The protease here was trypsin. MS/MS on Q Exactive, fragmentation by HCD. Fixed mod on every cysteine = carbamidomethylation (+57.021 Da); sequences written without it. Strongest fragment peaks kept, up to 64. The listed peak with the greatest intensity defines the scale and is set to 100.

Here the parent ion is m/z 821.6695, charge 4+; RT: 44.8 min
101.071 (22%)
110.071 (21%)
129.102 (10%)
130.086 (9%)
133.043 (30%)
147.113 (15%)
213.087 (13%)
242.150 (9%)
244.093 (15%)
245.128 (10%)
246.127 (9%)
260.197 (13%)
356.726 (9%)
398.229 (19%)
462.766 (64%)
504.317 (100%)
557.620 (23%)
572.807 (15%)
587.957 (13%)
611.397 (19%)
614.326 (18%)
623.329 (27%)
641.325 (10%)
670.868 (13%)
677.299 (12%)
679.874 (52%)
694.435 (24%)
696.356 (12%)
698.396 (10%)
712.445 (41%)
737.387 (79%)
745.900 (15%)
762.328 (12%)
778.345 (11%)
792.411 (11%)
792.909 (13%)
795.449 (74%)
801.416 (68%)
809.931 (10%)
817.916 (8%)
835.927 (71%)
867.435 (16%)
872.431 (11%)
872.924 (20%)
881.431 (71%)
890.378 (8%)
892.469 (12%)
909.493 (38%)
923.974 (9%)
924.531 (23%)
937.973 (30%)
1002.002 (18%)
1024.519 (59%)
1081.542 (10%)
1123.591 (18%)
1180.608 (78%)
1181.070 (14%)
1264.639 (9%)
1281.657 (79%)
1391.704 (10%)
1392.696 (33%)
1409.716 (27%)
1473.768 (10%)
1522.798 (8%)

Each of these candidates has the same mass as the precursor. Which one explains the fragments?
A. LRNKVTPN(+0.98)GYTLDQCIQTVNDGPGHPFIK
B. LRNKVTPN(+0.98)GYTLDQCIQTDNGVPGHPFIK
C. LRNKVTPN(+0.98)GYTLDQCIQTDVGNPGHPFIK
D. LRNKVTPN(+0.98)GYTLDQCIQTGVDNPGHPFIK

D fits best. b and y ions with a match: 27 for A, 26 for B, 27 for C and 29 for D.

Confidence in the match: very strong
Fragment annotation:
101.071: imm Q
110.071: imm H
129.102: y1-H2O
130.086: y1-NH3
133.043: imm C(cam)
147.113: y1
213.087: internal-PN(+0.98)
242.150: internal-IQ
244.093: internal-DQ
245.128: internal-PF
260.197: y2
356.726: b6 2+
398.229: y7 2+
462.766: b8 2+
504.317: y4
572.807: b10 2+
587.957: b15 3+
611.397: b5
614.326: b11-H2O 2+
623.329: b11 2+
641.325: y12 2+
670.868: b12-H2O 2+
679.874: b12 2+
694.435: b6-H2O
696.356: y13-H2O 2+
698.396: y6
712.445: b6
737.387: b13 2+
792.411: b14-H2O 2+
792.909: b14-NH3 2+
795.449: y7
801.416: b14 2+
872.431: b15-H2O 2+
872.924: b15-NH3 2+
881.431: b15 2+
892.469: y8-NH3
909.493: y8
924.531: b8
937.973: b16 2+
1002.002: b17 2+
1024.519: y9
1123.591: y10
1180.608: y11
1264.639: y12-NH3
1281.657: y12
1391.704: y13-H2O
1392.696: y13-NH3
1409.716: y13
1473.768: b13
1522.798: y14